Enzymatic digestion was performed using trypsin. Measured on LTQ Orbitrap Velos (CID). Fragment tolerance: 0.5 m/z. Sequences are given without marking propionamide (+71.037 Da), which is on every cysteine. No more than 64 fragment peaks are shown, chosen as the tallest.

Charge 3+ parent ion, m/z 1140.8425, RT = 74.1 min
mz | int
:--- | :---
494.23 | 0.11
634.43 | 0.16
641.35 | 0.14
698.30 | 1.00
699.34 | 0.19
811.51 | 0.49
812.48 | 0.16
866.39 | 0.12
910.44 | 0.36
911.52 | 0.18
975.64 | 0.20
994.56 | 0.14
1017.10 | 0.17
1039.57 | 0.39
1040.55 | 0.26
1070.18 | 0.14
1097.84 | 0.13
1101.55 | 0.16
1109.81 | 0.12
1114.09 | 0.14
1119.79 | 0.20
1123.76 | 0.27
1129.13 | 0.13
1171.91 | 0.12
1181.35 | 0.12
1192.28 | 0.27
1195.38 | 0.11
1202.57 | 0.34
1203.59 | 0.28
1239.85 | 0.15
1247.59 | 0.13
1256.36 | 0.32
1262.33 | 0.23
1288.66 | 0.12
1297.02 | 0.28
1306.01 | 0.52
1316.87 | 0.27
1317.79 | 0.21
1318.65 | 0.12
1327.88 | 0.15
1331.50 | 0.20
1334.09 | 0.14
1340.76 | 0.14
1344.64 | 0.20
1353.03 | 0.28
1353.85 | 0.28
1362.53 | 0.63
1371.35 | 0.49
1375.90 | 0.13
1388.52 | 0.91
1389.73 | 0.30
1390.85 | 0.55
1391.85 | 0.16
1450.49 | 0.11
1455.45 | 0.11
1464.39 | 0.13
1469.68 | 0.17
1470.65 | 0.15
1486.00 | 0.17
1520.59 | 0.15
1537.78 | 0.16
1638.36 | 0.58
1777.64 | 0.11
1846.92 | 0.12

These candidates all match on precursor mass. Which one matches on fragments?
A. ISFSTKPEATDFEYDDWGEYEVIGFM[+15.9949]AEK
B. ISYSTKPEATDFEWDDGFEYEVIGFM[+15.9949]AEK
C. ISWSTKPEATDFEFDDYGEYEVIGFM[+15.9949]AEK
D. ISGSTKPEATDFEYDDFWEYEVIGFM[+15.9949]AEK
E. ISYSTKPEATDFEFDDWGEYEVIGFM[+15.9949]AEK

Candidate E. b and y ions matched to peaks: 19 for A, 22 for B, 18 for C, 16 for D and 25 for E.

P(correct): 99%
Matched peaks: y4 = 494.23; y5 = 641.35; y6 = 698.30; y7 = 811.51; y8 = 910.44; y9 = 1039.57; y10 = 1202.57; y11 = 1331.50; y12 = 1388.52; y19(2+) = 1171.91; y23(2+) = 1371.35; y25(2+) = 1486.00; b12 = 1340.76; b13 = 1469.68; b15(2+) = 866.39; b16 = 1846.92; b17(2+) = 1017.10; b21(2+) = 1256.36; b22(2+) = 1306.01; b24(2+) = 1390.85; b25(2+) = 1464.39; b26(2+) = 1537.78; b22-17(2+) or b22-18(2+) = 1297.02; y6 isotope = 699.34; y7 isotope = 812.48; y8 isotope = 911.52; y9 isotope = 1040.55; y10 isotope = 1203.59; b13 isotope = 1470.65